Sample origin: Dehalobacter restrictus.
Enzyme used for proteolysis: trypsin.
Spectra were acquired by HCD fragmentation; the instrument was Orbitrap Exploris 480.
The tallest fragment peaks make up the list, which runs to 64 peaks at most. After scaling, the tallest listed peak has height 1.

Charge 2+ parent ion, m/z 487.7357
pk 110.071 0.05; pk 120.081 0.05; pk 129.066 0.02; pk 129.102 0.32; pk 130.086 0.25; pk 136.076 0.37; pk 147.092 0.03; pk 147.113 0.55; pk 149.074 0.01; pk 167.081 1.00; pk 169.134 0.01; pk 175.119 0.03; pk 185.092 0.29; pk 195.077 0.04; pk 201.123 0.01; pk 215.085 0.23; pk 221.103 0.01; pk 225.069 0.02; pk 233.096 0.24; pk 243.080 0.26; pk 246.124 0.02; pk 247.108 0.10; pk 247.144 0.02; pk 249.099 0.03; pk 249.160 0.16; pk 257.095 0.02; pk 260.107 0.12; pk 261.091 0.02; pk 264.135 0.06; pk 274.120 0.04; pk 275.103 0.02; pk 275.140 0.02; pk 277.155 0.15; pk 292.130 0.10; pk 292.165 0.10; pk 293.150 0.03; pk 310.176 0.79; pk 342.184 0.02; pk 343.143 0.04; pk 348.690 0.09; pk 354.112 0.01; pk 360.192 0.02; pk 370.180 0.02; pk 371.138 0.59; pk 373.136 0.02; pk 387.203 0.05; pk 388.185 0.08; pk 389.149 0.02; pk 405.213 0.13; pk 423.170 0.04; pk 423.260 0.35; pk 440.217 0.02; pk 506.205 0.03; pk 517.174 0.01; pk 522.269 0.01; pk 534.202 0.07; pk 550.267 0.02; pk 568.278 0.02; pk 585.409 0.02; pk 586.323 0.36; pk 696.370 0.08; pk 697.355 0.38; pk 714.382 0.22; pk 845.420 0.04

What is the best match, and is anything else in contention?
  EMQYLYK (prob. 99%)

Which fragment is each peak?
147.113: y1 +K
310.176: y2 +Y
423.260: y3 +L
586.323: y4 +Y
714.382: y5 +Q
845.420: y6 +M
261.091: b2 +EM
389.149: b3 +Q
129.102: y1-H2O
130.086: y1-NH3
292.165: y2-H2O
293.150: y2-NH3
697.355: y5-NH3
243.080: b2-H2O
371.138: b3-H2O
534.202: b4-H2O
233.096: a2
249.160: int. YL-CO
260.107: int. MQ
264.135: int. QY-CO
277.155: int. YL
292.130: int. QY
405.213: int. QYL
423.170: int. MQY
440.217: int. YLY
568.278: int. QYLY
136.076: imm. Y

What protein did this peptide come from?
Elongation factor P (efp, A0A857DIC0), residues 69 to 75.

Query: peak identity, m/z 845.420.
The peak at m/z 845.420 belongs to y6, i.e. the last 6 residues (MQYLYK), charge 1+.

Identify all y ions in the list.
y1, y2, y3, y4, y5 and y6.

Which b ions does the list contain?
b2 and b3.